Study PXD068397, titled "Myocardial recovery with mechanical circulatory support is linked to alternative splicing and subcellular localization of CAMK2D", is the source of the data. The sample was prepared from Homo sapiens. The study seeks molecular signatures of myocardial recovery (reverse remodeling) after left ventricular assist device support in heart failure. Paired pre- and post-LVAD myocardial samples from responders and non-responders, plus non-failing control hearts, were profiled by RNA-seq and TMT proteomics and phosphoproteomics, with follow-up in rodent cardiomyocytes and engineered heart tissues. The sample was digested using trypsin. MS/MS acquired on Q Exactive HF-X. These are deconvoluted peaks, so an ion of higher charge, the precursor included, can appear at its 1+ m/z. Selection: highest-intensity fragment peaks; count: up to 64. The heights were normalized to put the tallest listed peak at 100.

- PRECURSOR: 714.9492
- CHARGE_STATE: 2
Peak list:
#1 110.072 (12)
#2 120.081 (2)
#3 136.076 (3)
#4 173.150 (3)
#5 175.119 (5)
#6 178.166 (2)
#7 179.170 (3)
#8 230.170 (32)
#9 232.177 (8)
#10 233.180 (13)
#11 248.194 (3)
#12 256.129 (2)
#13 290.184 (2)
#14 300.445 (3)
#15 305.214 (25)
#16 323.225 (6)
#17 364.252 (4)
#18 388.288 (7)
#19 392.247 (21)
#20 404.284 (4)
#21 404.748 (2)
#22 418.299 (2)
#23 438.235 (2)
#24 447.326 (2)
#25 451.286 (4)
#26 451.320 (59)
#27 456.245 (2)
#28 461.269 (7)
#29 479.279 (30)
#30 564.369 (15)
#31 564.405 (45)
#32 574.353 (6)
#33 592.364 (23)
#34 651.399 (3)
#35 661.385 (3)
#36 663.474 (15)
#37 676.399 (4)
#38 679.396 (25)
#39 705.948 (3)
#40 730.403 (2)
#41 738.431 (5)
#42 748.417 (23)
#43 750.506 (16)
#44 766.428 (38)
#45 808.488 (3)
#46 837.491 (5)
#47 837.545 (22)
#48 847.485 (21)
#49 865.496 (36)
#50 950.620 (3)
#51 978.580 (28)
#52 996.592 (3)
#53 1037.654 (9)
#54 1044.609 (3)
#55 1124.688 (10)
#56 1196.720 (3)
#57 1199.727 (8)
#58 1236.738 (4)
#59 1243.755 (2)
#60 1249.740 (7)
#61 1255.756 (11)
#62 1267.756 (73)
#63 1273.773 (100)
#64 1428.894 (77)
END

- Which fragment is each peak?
  305.214 [tag ion]; 364.252 [a1]; 392.247 [b1]; 451.286 [a2]; 451.320 [y1]; 461.269 [b2-H2O]; 479.279 [b2]; 564.369 [a3]; 564.405 [y2]; 574.353 [b3-H2O]; 592.364 [b3]; 651.399 [a4]; 661.385 [b4-H2O]; 663.474 [y3]; 679.396 [b4]; 705.948 [precursor-H2O++]; 738.431 [a5]; 748.417 [b5-H2O]; 750.506 [y4]; 766.428 [b5]; 837.545 [y5]; 847.485 [b6-H2O]; 865.496 [b6]; 950.620 [y6]; 978.580 [b7]; 1037.654 [y7]; 1428.894 [precursor]

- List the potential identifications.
  (tmtpro)-SSISSVLK(tmtpro) (prob. 0.99)

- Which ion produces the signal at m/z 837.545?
  You are looking at y5 at m/z 837.545, which corresponds to the last 5 residues (SSVLK), charge 1+.

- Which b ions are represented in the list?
  b1, b2, b3, b4, b5, b6 and b7.